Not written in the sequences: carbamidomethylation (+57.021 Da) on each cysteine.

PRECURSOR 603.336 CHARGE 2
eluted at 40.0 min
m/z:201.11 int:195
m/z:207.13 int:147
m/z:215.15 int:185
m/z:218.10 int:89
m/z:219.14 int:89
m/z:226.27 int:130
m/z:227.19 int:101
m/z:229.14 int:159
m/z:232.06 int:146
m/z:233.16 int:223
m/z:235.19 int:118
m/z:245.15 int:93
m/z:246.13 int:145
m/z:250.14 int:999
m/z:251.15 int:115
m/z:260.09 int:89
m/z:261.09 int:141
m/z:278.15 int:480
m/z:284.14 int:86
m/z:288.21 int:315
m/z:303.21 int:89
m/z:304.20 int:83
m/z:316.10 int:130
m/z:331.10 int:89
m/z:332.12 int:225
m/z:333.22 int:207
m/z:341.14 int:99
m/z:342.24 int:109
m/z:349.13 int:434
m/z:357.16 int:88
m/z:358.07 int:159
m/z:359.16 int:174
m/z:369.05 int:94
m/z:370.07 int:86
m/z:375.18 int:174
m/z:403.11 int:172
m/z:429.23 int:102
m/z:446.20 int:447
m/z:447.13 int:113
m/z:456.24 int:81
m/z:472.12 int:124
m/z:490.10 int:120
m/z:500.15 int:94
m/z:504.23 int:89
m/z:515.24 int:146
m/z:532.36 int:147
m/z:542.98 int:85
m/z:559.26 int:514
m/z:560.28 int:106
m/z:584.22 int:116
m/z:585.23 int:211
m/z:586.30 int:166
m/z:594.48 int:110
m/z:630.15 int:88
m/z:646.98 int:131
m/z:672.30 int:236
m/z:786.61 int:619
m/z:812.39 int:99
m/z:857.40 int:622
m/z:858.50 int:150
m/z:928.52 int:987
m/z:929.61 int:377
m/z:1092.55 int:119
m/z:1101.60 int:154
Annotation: {"y2": 232.06, "y4": 446.20, "y5": 559.26, "y6": 672.30, "y7": 786.61, "y8": 857.40, "y9": 928.52, "b2": 278.15, "b3": 349.13, "y3-NH3": 316.10, "b2-H2O": 260.09, "b2-NH3": 261.09, "b3-H2O": 331.10, "b3-NH3": 332.12, "b4-NH3": 403.11, "a2": 250.14, "y4-NH3 or y8^2": 429.23, "precursor-H2O^2": 594.48, "y4 M+1": 447.13, "y5 M+1": 560.28, "y8 M+1": 858.50, "y9 M+1": 929.61}
Candidate: NYAANLILTGR
Estimated confidence: 0.99
Lower-ranked matches: none
Modifications: none
Organism: Bacillus subtilis
Order taken from the database: N1-Y2, L8-T9, G10-R11

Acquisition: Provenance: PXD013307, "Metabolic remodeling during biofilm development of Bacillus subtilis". Biological source: Bacillus subtilis subsp. subtilis NCIB 3610 = ATCC 6051 = DSM 10. Sample details: strain: NCIB 3610; material: pellicle biofilm cells; time: 28 h. The digesting enzyme was trypsin. Fragmentation mode: HCD. Expect fragment mass errors of up to 0.5 m/z.